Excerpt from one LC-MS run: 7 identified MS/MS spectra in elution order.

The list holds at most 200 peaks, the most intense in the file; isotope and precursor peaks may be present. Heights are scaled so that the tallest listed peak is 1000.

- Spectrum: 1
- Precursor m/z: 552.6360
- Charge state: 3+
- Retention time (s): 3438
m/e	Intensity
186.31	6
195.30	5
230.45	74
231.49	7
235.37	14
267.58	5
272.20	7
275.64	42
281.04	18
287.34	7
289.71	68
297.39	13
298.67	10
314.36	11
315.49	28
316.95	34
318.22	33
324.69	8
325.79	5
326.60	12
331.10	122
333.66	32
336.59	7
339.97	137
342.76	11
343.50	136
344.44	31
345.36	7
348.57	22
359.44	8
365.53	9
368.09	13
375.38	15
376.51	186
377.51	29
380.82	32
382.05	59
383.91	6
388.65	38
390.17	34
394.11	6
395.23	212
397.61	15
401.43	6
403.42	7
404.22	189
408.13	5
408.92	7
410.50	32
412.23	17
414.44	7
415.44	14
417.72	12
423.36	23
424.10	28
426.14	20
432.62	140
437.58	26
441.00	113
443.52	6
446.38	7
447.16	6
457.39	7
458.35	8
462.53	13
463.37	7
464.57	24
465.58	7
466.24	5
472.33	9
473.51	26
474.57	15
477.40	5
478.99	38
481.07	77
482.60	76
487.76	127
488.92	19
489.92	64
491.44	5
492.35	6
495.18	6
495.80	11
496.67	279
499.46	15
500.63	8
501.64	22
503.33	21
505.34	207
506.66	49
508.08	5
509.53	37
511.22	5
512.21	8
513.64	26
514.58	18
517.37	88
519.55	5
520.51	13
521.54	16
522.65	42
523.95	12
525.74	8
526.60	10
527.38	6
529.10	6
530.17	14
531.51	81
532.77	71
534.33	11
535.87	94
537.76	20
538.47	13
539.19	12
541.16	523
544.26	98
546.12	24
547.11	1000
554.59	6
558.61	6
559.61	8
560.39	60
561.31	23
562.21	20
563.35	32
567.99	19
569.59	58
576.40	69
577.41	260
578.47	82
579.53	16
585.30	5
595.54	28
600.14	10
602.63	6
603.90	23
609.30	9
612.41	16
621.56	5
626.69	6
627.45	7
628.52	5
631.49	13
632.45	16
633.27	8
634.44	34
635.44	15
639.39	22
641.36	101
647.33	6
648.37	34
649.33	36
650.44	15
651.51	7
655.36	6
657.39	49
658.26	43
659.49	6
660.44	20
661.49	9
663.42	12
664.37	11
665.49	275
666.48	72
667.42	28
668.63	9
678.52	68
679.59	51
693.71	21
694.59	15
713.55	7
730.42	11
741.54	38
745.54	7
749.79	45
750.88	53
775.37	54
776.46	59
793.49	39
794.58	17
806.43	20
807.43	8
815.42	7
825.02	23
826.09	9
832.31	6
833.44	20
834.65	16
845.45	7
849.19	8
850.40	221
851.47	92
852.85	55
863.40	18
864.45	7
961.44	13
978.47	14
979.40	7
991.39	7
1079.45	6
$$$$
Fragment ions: 339.97: b4 2+ | 343.50: b1 | 376.51: y1 | 377.51: y1 isotope | 395.23: b5-H2O 2+ or b5-NH3 2+ | 404.22: b5 2+ | 432.62: b6 2+ | 489.92: y6 2+ | 496.67: b7 2+ | 505.34: y2 | 531.51: y7-H2O 2+ | 547.11: precursor-H2O 3+ | 576.40: b8 2+ | 577.41: b3 | 578.47: b3 isotope | 657.39: y9 2+ | 665.49: y3 | 666.48: y3 isotope | 678.52: b4 | 793.49: y4 | 794.58: y4 isotope | 806.43: b5 | 807.43: b5 isotope | 850.40: y5 | 851.47: y5 isotope
Leading candidate: (tmt)-IPHTQGQC(cam)EK(tmt) (0.99)
Elemental formula: C65[13C]8H120N18[15N]2O21S
Calculated monoisotopic mass: 1654.8867 Da
Precursor error: -0.3 ppm

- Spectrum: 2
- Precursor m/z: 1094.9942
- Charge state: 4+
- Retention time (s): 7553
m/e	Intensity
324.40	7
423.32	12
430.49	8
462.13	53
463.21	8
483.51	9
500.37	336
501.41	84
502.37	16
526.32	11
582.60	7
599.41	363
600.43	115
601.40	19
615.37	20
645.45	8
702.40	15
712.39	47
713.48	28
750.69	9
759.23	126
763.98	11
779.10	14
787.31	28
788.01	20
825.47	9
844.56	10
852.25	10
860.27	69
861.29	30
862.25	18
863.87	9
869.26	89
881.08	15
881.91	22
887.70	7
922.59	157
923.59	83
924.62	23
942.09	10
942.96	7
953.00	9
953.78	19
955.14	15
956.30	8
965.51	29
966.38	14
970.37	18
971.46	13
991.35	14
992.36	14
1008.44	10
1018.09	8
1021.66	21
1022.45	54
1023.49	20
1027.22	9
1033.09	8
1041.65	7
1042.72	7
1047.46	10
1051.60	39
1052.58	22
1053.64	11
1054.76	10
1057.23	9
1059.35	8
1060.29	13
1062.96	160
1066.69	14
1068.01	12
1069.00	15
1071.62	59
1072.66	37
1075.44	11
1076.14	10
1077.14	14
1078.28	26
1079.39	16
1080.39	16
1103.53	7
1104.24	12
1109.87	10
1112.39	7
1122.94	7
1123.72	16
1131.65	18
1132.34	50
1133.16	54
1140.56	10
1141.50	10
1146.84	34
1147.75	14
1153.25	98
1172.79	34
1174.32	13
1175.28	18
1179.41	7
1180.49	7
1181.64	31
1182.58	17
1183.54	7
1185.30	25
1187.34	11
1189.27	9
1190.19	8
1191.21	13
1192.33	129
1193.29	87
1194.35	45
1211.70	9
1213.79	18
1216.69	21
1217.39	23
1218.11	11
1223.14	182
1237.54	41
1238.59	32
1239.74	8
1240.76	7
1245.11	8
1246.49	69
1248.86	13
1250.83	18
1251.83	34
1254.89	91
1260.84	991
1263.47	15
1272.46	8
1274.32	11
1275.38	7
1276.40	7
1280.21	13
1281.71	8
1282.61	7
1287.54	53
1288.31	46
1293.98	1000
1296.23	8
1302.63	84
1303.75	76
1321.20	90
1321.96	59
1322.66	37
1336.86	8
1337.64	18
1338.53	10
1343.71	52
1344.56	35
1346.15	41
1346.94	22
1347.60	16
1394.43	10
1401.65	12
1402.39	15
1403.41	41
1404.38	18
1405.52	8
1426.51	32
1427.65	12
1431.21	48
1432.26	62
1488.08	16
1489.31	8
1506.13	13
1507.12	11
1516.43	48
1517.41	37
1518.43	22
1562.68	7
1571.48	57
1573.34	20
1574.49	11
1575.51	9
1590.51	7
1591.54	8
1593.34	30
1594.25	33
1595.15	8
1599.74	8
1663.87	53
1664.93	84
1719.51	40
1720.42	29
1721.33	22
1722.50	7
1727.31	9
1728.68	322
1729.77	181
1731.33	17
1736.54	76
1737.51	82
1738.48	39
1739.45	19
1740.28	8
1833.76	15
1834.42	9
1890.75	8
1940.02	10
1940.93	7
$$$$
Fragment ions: 500.37: y4 | 501.41: y4 isotope | 599.41: y5 | 600.43: y5 isotope | 712.39: y6 | 713.48: y6 isotope | 759.23: b12 2+ | 869.26: b14 2+ | 922.59: y8 | 923.59: y8 isotope | 1051.60: y9 | 1052.58: y9 isotope | 1062.96: y27 3+ | 1192.33: b9 or y20 2+ | 1254.89: y32 3+ | 1293.98: b21-H2O 2+ or b21-NH3 2+ | 1302.63: b21 2+ | 1321.20: y22 2+ | 1346.15: b22 2+ | 1431.21: y24 2+ | 1593.34: y27 2+ | 1663.87: b27 2+ | 1728.68: b28 2+
Leading candidate: (tmt)-AEGQSC(cam)ESNPNLGYPC(cam)NHVM(ox)LSC(cam)C(cam)EGEEPLIVPEVR (0.98)
Elemental formula: C178[13C]4H287N50[15N]O64S5
Calculated monoisotopic mass: 4375.9479 Da
Precursor error: -0.0 ppm
Protein match: Fibulin-2 (Fbln2, P37889)
Species: Mus musculus

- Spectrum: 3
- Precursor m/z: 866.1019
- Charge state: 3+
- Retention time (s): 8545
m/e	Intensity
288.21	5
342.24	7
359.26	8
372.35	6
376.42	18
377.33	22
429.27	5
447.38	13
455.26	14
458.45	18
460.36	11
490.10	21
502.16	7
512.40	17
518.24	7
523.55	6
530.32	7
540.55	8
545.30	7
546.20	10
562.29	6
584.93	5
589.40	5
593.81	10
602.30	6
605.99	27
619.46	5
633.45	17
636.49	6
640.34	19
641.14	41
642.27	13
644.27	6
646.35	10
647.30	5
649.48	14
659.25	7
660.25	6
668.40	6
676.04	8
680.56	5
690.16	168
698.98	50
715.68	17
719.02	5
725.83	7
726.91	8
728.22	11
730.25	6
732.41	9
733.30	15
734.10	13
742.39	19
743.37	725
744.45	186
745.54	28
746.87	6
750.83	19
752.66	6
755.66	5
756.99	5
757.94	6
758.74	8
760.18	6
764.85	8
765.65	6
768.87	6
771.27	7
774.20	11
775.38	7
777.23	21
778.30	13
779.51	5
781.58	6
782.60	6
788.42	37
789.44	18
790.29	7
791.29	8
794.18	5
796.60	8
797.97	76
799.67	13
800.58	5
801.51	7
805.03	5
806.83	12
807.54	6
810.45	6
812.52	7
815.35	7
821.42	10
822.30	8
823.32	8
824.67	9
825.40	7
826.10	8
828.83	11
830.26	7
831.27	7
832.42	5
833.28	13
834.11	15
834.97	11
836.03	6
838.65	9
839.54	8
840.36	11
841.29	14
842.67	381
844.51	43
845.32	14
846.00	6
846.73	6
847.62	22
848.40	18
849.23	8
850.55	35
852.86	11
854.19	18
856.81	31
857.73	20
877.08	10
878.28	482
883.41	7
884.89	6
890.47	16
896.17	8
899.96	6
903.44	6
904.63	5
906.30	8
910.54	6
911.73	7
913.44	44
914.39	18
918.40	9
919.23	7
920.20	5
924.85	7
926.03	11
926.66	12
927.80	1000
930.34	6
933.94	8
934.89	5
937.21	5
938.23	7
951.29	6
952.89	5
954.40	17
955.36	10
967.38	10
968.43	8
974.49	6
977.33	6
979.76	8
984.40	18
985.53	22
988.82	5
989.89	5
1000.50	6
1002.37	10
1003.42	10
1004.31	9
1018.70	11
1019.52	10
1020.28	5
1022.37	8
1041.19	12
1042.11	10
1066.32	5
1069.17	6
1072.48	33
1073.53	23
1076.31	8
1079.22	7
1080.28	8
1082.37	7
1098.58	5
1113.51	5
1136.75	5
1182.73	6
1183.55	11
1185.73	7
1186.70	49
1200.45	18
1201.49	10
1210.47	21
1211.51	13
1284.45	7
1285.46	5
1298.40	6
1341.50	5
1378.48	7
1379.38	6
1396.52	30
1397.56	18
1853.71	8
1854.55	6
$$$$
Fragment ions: 377.33: b1 | 605.99: b8 2+ | 690.16: b10-H2O 2+ | 698.98: b10 2+ | 743.37: y7 | 744.45: y7 isotope | 788.42: b5 | 789.44: b5 isotope | 797.97: b12-H2O 2+ | 842.67: b13 2+ | 878.28: b14 2+ | 913.44: y9 | 914.39: y9 isotope | 927.80: b15 2+ | 1210.47: b8 | 1211.51: b8 isotope | 1396.52: b10 | 1397.56: b10 isotope
Leading candidate: (tmt)-FPQSVYQMSVSEAAVPGEEVGR (0.99)
Elemental formula: C111[13C]4H179N28[15N]O37S
Calculated monoisotopic mass: 2595.2842 Da
Precursor error: -0.1 ppm
Protein match: Cadherin-11 (Cdh11, P55288)
Species: Mus musculus

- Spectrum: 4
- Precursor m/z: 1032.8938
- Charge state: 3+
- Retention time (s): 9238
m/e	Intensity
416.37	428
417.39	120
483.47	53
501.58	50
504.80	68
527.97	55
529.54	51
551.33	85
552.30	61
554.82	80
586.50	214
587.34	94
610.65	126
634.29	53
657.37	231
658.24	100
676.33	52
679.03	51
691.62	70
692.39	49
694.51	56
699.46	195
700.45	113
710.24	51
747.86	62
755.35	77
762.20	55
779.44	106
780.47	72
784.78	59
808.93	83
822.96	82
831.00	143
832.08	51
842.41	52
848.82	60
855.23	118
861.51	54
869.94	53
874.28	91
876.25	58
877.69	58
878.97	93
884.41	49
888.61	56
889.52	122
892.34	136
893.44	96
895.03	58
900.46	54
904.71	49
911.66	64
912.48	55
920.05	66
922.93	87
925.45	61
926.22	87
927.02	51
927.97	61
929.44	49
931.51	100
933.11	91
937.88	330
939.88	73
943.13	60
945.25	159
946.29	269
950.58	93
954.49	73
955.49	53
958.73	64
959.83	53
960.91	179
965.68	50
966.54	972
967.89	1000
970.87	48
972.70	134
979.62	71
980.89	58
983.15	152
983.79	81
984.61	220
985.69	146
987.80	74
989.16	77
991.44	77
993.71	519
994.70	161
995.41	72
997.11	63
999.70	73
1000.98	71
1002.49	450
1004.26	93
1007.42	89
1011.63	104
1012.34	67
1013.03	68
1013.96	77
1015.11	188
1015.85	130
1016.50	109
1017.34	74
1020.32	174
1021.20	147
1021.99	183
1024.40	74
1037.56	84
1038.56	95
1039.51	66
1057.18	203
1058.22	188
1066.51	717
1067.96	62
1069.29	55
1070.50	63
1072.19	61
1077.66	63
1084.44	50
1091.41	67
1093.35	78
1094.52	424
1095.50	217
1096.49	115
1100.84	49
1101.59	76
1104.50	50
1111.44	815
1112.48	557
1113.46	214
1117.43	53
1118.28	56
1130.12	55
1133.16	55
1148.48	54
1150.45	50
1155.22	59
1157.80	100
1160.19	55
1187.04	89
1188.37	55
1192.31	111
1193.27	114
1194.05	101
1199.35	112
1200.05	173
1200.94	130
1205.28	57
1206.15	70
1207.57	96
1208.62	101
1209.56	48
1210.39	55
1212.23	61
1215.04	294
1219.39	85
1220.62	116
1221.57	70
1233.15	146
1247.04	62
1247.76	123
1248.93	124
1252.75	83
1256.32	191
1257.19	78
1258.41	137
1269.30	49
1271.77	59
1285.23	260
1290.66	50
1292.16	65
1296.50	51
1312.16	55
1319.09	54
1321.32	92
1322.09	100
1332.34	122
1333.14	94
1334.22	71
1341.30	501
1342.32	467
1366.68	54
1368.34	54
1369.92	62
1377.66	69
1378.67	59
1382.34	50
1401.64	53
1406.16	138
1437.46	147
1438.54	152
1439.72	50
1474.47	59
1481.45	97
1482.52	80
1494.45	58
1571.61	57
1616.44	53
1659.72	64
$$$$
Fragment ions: 416.37: y4 | 417.39: y4 isotope | 586.50: y6 | 587.34: y6 isotope | 657.37: b5 | 658.24: b5 isotope | 699.46: y7 | 700.45: y7 isotope | 945.25: y21 2+ | 966.54: y10 | 993.71: y22 2+ | 1002.49: b21 2+ | 1037.56: y11 | 1066.51: b23 2+ | 1094.52: y12 | 1095.50: y12 isotope | 1111.44: b11 | 1112.48: b11 isotope | 1207.57: y13 | 1208.62: b12 | 1209.56: b12 isotope | 1220.62: y28 2+ | 1256.32: b27 2+ | 1341.30: b29 2+ | 1366.68: b14 | 1406.16: y32 2+
Leading candidate: (tmt)-GPSGEPGTAGAPGTAGPQGLLGAPGILGLPGSR (0.90)
Elemental formula: C132[13C]4H223N38[15N]O43
Calculated monoisotopic mass: 3095.6567 Da
Precursor error: +0.9 ppm
Protein match: Collagen alpha-2(I) chain (Col1a2, Q01149)
Species: Mus musculus

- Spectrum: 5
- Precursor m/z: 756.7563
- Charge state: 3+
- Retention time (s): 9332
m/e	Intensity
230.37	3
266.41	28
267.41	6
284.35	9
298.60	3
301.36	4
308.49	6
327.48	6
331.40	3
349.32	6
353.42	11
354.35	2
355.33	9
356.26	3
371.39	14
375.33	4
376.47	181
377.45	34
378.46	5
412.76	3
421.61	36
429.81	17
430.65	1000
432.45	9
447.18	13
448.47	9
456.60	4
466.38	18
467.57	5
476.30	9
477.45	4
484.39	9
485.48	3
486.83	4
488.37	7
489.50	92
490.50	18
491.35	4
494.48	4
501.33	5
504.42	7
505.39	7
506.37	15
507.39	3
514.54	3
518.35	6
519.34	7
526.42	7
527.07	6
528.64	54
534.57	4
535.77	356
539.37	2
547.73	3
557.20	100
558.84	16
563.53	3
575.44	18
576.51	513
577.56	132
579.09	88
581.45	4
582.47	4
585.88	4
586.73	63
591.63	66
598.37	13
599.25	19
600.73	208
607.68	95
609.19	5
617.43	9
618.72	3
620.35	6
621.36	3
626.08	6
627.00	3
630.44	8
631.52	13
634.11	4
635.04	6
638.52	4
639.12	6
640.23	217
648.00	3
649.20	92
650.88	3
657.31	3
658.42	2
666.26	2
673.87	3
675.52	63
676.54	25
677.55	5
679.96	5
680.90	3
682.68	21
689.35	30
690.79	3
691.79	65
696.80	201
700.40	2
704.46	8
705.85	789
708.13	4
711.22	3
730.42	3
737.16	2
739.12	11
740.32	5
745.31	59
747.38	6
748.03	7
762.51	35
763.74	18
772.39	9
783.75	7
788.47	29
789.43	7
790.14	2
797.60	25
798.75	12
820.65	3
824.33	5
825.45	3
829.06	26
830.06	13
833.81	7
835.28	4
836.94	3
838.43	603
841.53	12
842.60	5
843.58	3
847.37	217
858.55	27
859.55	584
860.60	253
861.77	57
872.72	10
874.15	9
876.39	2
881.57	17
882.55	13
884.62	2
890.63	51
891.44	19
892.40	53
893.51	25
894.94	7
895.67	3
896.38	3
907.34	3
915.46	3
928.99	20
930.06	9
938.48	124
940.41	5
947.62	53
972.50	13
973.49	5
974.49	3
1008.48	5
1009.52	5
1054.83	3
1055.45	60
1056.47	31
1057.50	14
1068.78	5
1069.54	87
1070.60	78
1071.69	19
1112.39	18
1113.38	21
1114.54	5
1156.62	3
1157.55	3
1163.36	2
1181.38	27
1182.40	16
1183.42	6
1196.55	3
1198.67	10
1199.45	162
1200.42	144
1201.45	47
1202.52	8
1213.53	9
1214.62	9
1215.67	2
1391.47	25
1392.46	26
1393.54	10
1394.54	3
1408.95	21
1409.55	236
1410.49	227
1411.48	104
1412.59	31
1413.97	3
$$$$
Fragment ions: 376.47: y1 | 377.45: y1 isotope | 430.65: y6 2+ | 489.50: y2 | 490.50: y2 isotope | 535.77: y8 2+ | 557.20: b8 2+ | 576.51: y3 | 577.56: y3 isotope | 579.09: y9 2+ | 600.73: b9 2+ | 607.68: y10 2+ | 640.23: b10-H2O 2+ or b10-NH3 2+ | 649.20: b10 2+ | 675.52: y4 | 676.54: y4 isotope | 696.80: b11-H2O 2+ or b11-NH3 2+ | 705.85: b11 2+ | 745.31: b5 | 788.47: b13-H2O 2+ | 797.60: b13 2+ | 838.43: b14-H2O 2+ | 847.37: b14 2+ | 859.55: y6 | 860.60: y6 isotope | 890.63: b15 2+ | 892.40: b6 | 893.51: b6 isotope | 938.48: b16-H2O 2+ or b16-NH3 2+ | 1055.45: b7 | 1056.47: b7 isotope | 1069.54: y8 | 1199.45: b9 | 1200.42: b9 isotope | 1409.55: b11 | 1410.49: b11 isotope
Leading candidate: (tmt)-ASLEDFYGSPIPSVSLK(tmt) (0.99)
Elemental formula: C99[13C]8H168N20[15N]2O31
Calculated monoisotopic mass: 2267.2455 Da
Precursor error: +0.7 ppm
Protein match: Adhesion G protein-coupled receptor E5 (Adgre5, Q9Z0M6)
Species: Mus musculus

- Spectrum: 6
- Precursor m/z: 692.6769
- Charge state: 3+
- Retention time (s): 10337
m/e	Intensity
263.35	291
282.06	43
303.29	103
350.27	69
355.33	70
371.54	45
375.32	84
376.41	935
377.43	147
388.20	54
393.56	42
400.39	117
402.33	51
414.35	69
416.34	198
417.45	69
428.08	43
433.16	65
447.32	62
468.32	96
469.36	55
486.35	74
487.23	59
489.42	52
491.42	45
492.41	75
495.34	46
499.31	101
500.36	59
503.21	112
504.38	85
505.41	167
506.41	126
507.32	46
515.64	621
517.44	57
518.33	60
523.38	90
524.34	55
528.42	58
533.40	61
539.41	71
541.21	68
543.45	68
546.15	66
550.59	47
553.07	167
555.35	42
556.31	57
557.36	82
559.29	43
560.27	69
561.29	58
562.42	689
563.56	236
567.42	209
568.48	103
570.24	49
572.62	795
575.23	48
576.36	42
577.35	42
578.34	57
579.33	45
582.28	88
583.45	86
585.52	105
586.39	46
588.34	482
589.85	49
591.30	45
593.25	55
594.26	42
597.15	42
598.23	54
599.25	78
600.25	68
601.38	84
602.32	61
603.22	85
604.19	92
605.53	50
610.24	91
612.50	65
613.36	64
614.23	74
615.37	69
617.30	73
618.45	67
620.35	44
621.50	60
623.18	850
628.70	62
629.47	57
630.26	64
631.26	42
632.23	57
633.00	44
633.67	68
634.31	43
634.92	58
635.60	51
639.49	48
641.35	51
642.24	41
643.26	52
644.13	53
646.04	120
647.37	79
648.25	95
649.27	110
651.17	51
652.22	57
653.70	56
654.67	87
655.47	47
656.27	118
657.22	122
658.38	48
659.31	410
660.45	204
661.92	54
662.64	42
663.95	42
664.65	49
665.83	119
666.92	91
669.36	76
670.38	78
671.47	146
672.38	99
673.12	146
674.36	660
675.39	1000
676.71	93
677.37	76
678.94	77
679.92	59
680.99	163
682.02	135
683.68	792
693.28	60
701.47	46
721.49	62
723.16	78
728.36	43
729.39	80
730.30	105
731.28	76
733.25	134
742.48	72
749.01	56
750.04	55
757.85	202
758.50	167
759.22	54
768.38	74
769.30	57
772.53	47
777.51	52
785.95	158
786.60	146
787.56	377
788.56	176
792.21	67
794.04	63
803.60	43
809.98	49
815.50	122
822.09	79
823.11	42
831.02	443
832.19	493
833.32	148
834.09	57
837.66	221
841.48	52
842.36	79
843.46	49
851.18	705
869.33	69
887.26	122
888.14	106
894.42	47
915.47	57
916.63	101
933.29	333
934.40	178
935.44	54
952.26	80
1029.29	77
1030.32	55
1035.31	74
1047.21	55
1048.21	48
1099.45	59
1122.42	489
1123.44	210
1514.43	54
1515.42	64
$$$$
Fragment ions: 303.29: b2 | 376.41: y1 | 377.43: y1 isotope | 416.34: b3 | 417.45: b3 isotope | 503.21: b4 | 515.64: y6 2+ or b9-H2O 2+ | 562.42: y2 | 563.56: y2 isotope | 572.62: y7 2+ or b10 2+ | 623.18: y8 2+ | 675.39: y3 | 730.30: y10 2+ | 733.25: b6 | 757.85: b13 2+ | 787.56: y11 2+ | 803.60: y4 | 831.02: y12 2+ | 832.19: b7 | 833.32: b7 isotope | 851.18: b14 2+ | 933.29: b8 | 934.40: b8 isotope
Leading candidate: (ac)-MEISDDVTNPEQLWK(tmt) (0.99)
Elemental formula: C88[13C]4H143N20[15N]O31S
Calculated monoisotopic mass: 2075.0084 Da
Precursor error: +0.2 ppm
Protein match: STEAP1 protein (Steap1, Q9CWR7)
Species: Mus musculus

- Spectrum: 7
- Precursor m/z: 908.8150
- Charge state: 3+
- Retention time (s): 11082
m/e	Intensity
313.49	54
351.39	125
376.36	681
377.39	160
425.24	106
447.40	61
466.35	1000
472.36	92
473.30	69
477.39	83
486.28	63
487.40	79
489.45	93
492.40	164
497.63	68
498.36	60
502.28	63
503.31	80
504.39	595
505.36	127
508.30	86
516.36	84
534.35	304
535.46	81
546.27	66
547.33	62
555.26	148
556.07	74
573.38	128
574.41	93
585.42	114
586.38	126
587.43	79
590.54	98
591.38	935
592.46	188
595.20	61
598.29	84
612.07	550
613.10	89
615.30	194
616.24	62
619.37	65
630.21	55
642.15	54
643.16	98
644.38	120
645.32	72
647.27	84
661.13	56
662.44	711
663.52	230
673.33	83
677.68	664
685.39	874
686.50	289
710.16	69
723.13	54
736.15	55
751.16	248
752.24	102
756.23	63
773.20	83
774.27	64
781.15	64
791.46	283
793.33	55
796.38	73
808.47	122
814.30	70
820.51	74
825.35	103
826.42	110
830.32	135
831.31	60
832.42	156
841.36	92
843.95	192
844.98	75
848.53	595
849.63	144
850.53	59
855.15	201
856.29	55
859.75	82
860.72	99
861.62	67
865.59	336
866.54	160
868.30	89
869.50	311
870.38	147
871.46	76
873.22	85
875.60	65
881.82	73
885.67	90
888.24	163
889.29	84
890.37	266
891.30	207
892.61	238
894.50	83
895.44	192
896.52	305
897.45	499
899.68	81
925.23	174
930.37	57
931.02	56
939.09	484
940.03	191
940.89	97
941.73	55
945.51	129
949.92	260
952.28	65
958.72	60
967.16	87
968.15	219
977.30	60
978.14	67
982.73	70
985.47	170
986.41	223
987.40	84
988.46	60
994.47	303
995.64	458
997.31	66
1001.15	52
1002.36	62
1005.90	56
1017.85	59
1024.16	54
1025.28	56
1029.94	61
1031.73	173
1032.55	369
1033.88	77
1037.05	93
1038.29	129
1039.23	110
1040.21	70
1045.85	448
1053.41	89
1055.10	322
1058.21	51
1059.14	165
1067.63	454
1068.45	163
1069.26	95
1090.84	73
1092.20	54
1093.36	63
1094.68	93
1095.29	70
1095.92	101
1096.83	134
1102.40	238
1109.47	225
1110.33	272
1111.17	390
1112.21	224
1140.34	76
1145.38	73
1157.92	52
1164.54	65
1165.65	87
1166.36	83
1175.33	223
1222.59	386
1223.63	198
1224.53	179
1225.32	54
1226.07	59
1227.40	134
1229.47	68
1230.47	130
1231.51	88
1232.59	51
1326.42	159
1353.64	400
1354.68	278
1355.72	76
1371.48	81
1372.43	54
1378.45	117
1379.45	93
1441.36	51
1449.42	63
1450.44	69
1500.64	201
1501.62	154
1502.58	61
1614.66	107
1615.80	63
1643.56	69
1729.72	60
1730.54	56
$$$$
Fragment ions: 376.36: y1 | 377.39: y1 isotope | 504.39: y2 | 505.36: y2 isotope | 573.38: y3-H2O | 586.38: b3 | 591.38: y3 | 592.46: y3 isotope | 644.38: y4-H2O | 662.44: y4 | 663.52: y4 isotope | 677.68: b10 2+ | 685.39: b4 | 751.16: b11 2+ | 791.46: y5 | 848.53: y6 | 849.63: y6 isotope | 865.59: b13 2+ | 895.44: b6 | 939.09: b14 2+ | 994.47: b7 | 995.64: y7 | 1067.63: b17 2+ | 1111.17: b18 2+ | 1175.33: b19 2+ | 1222.59: b9 | 1223.63: b9 isotope | 1353.64: b10 | 1354.68: b10 isotope
Leading candidate: (tmt)-VEQVPIVDIMFNDFGEASQK(tmt) (0.99)
Elemental formula: C117[13C]8H196N26[15N]2O37S
Calculated monoisotopic mass: 2723.4246 Da
Precursor error: -0.5 ppm
Protein match: Collagen alpha-1(V) chain (Col5a1, O88207)
Species: Mus musculus

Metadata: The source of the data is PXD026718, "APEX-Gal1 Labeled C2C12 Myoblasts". organism=Mus musculus. Sample conditions: strain: C2C12; material: myoblast cells; treatment: APEX-galectin-1 proximity labeling; extract: streptavidin enrichment of biotinylated proteins. enzyme=trypsin. The instrument in this experiment was Orbitrap Fusion; ions were fragmented by CID. Fragments were measured at unit resolution, so match them within 0.5 m/z.